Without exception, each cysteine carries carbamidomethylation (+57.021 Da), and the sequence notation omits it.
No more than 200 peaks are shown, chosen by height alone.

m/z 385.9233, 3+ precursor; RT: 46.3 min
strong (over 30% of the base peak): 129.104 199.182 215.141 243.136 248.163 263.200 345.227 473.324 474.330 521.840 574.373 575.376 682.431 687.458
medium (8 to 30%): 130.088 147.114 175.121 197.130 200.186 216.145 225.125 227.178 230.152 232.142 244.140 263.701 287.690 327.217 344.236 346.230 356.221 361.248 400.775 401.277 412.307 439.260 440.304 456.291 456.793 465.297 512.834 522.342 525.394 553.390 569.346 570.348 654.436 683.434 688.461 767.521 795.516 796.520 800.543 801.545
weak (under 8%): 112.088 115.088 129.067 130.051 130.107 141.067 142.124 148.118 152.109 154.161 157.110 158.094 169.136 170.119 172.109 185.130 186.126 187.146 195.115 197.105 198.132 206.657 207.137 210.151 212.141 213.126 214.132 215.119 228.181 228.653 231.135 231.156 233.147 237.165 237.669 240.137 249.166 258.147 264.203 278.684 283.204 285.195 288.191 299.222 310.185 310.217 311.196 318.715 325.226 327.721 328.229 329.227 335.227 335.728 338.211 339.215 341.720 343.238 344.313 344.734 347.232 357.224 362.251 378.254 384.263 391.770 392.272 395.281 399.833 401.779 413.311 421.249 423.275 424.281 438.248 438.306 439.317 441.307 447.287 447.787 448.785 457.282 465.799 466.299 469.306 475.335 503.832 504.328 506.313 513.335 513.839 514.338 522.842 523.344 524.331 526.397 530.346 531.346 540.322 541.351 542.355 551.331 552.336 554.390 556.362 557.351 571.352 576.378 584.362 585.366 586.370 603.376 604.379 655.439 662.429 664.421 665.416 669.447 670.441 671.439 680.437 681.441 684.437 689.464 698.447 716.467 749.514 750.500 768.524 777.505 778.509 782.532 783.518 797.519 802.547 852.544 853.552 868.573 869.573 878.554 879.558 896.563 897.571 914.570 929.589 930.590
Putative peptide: LLELLTKLGR
Probability correct: 99%
Modifications: none | Chemical formula: C53H98N14O14 | Error: +8.1 ppm | Matched intensity: 58% | From protein: Myeloid differentiation primary response protein MyD88 (MYD88, Q99836) | Residues: 89-98 | Species: Homo sapiens | Order taken from the database: none
Explained peaks:
112.088	immonium R-NH3
157.110	y1-H2O
158.094	y1-NH3
175.121	y1
187.146	internal-LT-CO
197.130	internal-LT-H2O
198.132	internal-LT-H2O isotope
199.182	a2
200.186	a2 isotope
212.141	internal-TK-H2O
214.132	y2-H2O
215.119	y2-NH3
215.141	internal-LT
216.145	internal-LT isotope
225.125	internal-LE-H2O
227.178	b2
228.181	b2 isotope
228.653	y4-NH3(2+)
230.152	internal-TK
231.156	internal-TK isotope
232.142	y2
233.147	y2 isotope
237.165	y4(2+)
237.669	y4(2+) isotope
243.136	internal-LE
244.140	internal-LE isotope
278.684	y5-H2O(2+)
287.690	y5(2+)
288.191	y5(2+) isotope
325.226	internal-LTK-H2O
327.217	y3-H2O
328.229	a3
335.227	y6-H2O(2+)
335.728	y6-H2O(2+) isotope
338.211	b3-H2O
339.215	b3-H2O isotope
343.238	internal-LTK
344.236	y6(2+)
344.734	y6(2+) isotope
345.227	y3
346.230	y3 isotope
347.232	y3 2nd isotope
356.221	b3
357.224	b3 isotope
391.770	y7-H2O(2+)
392.272	y7-H2O(2+) isotope
400.775	y7(2+)
401.277	y7(2+) isotope
401.779	y7(2+) 2nd isotope
465.297	y8(2+)
465.799	y8(2+) isotope
466.299	y8(2+) 2nd isotope
469.306	b4
473.324	y4
512.834	y9-H2O(2+)
513.335	y9-H2O(2+) isotope
513.839	y9-H2O(2+) 2nd isotope
514.338	y9-H2O(2+) 3rd isotope
521.840	y9(2+)
522.342	y9(2+) isotope
522.842	y9(2+) 2nd isotope
523.344	y9(2+) 3rd isotope
556.362	y5-H2O
557.351	y5-NH3
574.373	y5
575.376	y5 isotope
576.378	y5 2nd isotope
669.447	y6-H2O
687.458	y6
688.461	y6 isotope
689.464	y6 2nd isotope
782.532	y7-H2O
783.518	y7-NH3
800.543	y7
801.545	y7 isotope
802.547	y7 2nd isotope
929.589	y8
930.590	y8 isotope

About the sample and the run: Taxon: Homo sapiens. The digesting enzyme was trypsin. Fragmentation technique: HCD.